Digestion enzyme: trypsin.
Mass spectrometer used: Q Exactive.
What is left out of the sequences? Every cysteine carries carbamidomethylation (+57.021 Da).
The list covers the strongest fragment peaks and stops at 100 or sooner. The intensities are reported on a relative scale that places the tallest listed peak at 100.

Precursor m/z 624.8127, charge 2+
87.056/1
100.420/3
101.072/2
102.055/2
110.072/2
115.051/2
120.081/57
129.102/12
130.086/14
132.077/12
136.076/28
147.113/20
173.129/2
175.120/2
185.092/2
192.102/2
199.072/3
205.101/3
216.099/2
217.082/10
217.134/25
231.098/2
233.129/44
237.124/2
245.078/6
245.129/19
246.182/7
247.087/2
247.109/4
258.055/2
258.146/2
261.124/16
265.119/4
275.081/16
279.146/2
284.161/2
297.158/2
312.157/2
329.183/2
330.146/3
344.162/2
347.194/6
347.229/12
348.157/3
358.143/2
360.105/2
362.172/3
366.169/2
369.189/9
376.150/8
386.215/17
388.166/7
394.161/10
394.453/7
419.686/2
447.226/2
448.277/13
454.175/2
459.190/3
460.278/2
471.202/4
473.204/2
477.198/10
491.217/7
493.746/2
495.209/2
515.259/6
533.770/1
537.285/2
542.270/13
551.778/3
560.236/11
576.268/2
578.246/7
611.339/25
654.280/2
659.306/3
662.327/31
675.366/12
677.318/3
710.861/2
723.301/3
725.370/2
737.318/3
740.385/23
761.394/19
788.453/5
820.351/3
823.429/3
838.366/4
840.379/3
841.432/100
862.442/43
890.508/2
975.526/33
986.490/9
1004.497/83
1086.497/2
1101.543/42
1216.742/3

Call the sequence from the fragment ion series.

Precursor m/z 624.8127, charge 2+, neutral mass 1247.611 Da.

y series read C-terminus first; origin at water plus a proton (19.018):
y1 147.113: +128.095 = K
y2 246.182: +99.069 = V
y3 347.229: +101.047 = T
y4 448.277: +101.048 = T
y5 611.339: +163.062 = Y
y6 740.385: +129.046 = E
y7 841.432: +101.047 = T
y8 1004.497: +163.065 = Y
y9 1101.543: +97.046 = P
Spacing between the final y ion and MH+: 147.08 = F

Matched to FPYTEYTTVK, 1247.607 Da calc.

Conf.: 99%
Peak annotations: y1 at 147.113, y2 at 246.182, y3 at 347.229, y4 at 448.277, y5 at 611.339, y6 at 740.385, y7 at 841.432, y8 at 1004.497, y9 at 1101.543, b2 at 245.129, y1-H2O at 129.102, y1-NH3 at 130.086, y7-H2O at 823.429, y8-H2O at 986.490, y8-H2O++ at 493.746, y9-H2O++ at 542.270, a2 at 217.134, internal TE at 231.098, internal PY-CO at 233.129, internal YT-CO at 237.124, internal YT-H2O at 247.109, internal PY at 261.124, internal YT at 265.119, internal PYT-H2O at 344.162, internal YTT-H2O at 348.157, internal PYT at 362.172, internal YTT at 366.169, internal YTE-H2O at 376.150, internal YTE at 394.161, internal PYTE at 491.217, internal TEYT at 495.209, internal PYTEY at 654.280, E immonium at 102.055, F immonium at 120.081, Y immonium at 136.076
Likely co-fragmented peptide: NCLTVFEPNR/2 at m/z 625.31, with y1 at 175.120, b2 at 275.081, y3 at 386.215, b3 at 388.166, y4 at 515.259, y5 at 662.327, y6 at 761.394, y7 at 862.442, y8 at 975.526